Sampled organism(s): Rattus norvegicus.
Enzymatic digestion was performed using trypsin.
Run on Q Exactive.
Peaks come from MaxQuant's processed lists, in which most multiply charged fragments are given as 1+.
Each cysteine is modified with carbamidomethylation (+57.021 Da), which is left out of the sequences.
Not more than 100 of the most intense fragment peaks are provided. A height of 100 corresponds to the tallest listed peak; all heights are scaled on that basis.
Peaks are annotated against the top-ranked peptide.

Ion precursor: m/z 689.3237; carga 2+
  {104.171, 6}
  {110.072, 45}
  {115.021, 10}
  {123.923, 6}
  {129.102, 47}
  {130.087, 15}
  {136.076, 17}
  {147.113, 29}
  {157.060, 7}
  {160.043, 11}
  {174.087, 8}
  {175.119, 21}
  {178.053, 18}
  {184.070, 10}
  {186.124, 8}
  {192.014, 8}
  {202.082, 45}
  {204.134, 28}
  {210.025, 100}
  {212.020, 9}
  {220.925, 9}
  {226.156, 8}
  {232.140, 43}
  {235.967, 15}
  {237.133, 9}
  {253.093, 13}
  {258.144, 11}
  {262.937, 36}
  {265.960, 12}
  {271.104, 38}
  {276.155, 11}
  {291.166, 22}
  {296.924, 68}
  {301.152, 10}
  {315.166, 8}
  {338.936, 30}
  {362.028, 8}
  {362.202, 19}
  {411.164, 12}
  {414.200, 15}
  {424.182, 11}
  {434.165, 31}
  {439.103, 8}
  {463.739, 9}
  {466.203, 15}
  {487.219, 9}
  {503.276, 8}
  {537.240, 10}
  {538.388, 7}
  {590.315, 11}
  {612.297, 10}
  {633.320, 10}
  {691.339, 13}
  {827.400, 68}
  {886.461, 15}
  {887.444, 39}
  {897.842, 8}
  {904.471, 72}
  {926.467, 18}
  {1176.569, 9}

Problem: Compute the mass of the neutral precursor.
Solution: 1376.633 Da, the result of (m/z minus 1.00728) times 2.

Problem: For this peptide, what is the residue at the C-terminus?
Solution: K, lysine.

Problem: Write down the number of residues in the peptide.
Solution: It contains 14 residues.

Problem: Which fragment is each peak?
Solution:
ion	m/z
imm H	110.07
y1-H2O	129.10
y1-NH3	130.09
imm Y	136.08
y1	147.11
a2	174.09
b2-H2O	184.07
y2-H2O	186.12
b2	202.08
y2	204.13
b3-H2O	271.10
y3	291.17
y4	362.20
y9(2+)	414.20
b4-H2O	434.17
y10(2+)	463.74
y7	633.32
y9	827.40
y10	926.47
y12	1176.57

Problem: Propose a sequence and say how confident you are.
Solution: NSSYVHGGVDASGK - 99%

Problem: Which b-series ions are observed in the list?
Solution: b2.

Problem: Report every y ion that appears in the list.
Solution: y1, y2, y3, y4, y7, y9, y10 and y12.

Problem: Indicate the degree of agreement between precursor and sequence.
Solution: m/z (calc) = 689.3233; error = +0.6 ppm.

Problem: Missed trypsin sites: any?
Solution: Zero.